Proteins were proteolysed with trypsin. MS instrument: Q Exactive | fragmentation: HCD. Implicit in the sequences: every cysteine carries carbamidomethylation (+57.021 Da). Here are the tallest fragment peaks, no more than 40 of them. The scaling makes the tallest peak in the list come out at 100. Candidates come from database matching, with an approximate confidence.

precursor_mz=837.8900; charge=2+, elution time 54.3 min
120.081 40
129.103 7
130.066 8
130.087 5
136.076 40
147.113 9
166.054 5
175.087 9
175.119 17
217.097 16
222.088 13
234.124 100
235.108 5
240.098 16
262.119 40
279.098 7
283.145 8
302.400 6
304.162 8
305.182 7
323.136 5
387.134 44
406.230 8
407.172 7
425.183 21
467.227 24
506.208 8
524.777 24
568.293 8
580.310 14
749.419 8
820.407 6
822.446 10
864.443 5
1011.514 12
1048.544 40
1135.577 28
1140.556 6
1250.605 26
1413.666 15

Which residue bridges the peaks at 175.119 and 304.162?
With a residue mass of 129.043, glutamate (E) matches the gap of 129.043.

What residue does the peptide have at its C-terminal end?
Arginine [R].

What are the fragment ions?
F immonium: 120.08
Y immonium: 136.08
y1: 175.12
a2: 234.12
b2: 262.12
YD internal: 279.10
y2: 304.16
b3-H2O: 407.17
b3: 425.18
y3: 467.23
y7++: 524.78
y8++: 568.29
y4: 580.31
y5: 822.45
y7: 1048.54
y8: 1135.58
y9: 1250.61
y10: 1413.67

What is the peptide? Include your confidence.
NFYDSPEK[+114.0429]IYER
Match confidence: 0.99

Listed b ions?
b2 and b3.

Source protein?
NADH dehydrogenase [ubiquinone] 1 beta subcomplex subunit 5, mitochondrial (NDUFB5, O43674), residues 124 to 135.